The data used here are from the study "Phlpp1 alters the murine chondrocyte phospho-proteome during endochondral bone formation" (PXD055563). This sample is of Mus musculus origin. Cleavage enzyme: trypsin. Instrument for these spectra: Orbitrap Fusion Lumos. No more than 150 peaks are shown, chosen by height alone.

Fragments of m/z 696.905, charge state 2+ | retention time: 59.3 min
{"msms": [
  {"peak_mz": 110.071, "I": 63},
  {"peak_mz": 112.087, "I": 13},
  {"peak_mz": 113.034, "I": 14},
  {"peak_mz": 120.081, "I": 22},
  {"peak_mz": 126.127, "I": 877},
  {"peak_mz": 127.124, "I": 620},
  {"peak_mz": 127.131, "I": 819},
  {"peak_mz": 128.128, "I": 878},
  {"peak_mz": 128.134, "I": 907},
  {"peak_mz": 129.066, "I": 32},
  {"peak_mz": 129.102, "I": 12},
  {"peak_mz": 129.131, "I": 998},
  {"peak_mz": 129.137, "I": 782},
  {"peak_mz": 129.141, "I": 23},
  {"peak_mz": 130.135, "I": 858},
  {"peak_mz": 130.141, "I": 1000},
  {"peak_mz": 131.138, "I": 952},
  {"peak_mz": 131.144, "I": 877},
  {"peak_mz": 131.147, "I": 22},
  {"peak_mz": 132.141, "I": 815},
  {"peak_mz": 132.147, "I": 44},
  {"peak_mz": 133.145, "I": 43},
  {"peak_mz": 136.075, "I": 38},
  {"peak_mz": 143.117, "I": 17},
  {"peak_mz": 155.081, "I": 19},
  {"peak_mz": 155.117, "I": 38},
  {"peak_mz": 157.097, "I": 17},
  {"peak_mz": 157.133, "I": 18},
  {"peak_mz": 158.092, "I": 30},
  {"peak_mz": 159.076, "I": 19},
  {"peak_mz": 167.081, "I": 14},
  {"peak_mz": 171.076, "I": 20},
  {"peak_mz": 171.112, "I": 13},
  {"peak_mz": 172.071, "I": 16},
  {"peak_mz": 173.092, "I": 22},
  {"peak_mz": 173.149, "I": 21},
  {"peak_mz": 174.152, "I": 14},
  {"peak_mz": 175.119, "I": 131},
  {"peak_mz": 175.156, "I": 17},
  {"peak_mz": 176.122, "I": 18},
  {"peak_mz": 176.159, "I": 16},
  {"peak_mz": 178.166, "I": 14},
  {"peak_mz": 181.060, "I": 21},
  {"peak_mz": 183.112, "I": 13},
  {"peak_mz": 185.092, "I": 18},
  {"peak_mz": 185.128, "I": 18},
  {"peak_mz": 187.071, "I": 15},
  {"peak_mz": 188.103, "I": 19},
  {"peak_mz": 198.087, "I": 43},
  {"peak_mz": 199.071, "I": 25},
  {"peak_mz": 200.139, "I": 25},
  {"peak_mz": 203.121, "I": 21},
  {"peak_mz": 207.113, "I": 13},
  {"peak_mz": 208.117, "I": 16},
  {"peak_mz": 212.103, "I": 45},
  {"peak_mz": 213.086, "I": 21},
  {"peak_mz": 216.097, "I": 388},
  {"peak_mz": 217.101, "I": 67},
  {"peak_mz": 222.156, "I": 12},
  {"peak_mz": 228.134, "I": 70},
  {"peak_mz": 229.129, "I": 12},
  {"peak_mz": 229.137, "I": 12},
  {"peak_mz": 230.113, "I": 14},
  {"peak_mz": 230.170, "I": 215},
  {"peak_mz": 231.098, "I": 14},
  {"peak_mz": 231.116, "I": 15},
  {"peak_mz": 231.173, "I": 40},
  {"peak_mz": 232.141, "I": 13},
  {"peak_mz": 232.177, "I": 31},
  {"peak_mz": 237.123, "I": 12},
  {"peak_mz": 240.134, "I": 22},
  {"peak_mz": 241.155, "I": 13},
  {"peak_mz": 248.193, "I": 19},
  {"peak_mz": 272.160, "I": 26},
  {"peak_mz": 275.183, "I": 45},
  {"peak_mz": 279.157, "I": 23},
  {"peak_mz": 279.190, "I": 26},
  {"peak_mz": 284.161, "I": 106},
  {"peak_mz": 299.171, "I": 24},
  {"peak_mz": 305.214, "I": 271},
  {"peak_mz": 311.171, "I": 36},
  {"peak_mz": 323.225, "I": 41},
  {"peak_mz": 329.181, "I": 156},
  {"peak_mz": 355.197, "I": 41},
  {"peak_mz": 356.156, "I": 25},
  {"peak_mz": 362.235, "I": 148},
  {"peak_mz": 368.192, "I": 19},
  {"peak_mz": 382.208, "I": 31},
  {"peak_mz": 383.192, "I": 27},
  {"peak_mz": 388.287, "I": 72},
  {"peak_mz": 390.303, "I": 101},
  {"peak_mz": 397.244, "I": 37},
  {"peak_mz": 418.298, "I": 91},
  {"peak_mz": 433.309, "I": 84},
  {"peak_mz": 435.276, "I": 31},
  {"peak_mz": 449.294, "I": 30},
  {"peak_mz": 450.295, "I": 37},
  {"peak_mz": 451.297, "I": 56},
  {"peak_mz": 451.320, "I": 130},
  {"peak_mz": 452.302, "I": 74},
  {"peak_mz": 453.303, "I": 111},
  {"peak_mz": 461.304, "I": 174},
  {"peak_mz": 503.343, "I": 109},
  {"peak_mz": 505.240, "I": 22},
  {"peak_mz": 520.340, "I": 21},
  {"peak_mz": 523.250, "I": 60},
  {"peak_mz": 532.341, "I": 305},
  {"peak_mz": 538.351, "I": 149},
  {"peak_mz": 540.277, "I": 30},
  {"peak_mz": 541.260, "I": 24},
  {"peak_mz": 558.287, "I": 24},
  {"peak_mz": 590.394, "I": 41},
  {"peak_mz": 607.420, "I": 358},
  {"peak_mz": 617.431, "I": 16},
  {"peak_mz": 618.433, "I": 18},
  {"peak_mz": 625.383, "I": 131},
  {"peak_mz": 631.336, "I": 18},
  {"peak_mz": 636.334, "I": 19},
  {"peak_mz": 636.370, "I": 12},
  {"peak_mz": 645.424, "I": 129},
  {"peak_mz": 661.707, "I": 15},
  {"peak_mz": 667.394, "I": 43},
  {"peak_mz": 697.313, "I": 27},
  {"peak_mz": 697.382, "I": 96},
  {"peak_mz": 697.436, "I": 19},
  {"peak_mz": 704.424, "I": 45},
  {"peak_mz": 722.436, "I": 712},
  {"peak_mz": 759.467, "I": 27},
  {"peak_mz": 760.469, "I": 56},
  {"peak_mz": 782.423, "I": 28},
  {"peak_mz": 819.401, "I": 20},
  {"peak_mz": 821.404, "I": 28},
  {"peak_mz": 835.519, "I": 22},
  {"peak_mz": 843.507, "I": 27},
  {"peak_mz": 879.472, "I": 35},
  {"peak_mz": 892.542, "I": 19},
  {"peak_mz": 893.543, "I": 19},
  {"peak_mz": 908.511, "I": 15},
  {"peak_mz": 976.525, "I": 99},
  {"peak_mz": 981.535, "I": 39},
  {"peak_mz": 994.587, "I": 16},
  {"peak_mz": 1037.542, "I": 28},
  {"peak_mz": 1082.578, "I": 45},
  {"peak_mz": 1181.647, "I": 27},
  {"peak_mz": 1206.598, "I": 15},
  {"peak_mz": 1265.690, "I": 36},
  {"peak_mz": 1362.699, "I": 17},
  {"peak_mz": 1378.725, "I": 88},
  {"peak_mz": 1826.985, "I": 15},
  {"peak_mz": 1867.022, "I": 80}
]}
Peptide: TNLATGLPSSK[+304.2071] (confident, 99%)
Mods: a TMTpro tag on K11
Chemical formula: C54[13C]7H106N14[15N]2O20
Cleavages seen: 8 of 10
Organism: Mus musculus
Observed mass: 1391.795 Da
Order not shown by the fragments: T1-N2, A4-T5
Assigned peaks: tag reporter = 126.127, tag reporter = 127.124, tag reporter = 127.131, tag reporter = 128.128, tag reporter = 128.134, tag reporter = 129.131, tag reporter = 129.137, tag reporter = 129.141, tag reporter = 130.135, tag reporter = 130.141, tag reporter = 131.138, tag reporter = 131.144, tag reporter = 131.147, tag reporter = 132.141, tag reporter = 132.147, tag reporter = 133.145, a2 = 188.103, b2-H2O = 198.087, b2-NH3 = 199.071, int. ATG-H2O = 212.103, b2 = 216.097, b2 13C = 217.101, int. ATG = 230.113, int. TGL = 272.160, int. NLA = 299.171, cleaved tag = 305.214, b3-H2O = 311.171, b3 = 329.181, int. GLPS = 355.197, b4-H2O = 382.208, b4-NH3 = 383.192, y1-H2O = 433.309, y1 = 451.320, y2-H2O = 520.340, y2 = 538.351, b6-H2O = 540.277, b6-NH3 = 541.260, b6 = 558.287, y3 = 625.383, y4-H2O = 704.424, y4 = 722.436, y5 = 835.519, y6 = 892.542, y6 13C = 893.543